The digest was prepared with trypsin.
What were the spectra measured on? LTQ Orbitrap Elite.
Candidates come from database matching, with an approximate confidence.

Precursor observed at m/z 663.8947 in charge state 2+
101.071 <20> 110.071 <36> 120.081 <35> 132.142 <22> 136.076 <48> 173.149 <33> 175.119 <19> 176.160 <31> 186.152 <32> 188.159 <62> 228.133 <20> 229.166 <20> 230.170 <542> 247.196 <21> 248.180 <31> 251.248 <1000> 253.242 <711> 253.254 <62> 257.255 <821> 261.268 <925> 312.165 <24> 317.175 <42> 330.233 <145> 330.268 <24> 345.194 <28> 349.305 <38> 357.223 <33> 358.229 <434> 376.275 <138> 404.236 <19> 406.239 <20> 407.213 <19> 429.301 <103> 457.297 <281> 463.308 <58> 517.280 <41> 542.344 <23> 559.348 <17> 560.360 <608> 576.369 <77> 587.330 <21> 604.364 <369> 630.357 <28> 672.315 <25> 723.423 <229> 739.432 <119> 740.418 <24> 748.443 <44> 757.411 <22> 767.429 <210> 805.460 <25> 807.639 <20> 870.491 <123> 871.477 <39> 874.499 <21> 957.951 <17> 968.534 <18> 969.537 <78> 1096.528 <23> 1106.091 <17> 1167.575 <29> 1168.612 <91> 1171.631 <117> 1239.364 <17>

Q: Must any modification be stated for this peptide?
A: Yes, specifically a TMT 6/10/11-plex tag on the N-terminus and a TMT 6/10/11-plex tag on K7.

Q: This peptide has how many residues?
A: The peptide is 7 residues long.

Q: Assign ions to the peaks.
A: 376.275 is y(1), 463.308 is y(2), 560.360 is y(3), 723.423 is y(4), 870.491 is y(5), 358.229 is b(1), 457.297 is b(2), 604.364 is b(3), 767.429 is b(4), 542.344 is y(3)-H2O, 330.233 is a(1), 429.301 is a(2), 576.369 is a(3), 739.432 is a(4), 101.071 is imm(Q), 120.081 is imm(F), 136.076 is imm(Y), 230.170 is cleaved tag

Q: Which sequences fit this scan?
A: [TMT6plex]-QVFYPSK[TMT6plex]
Confidence: 0.99
Runners-up: -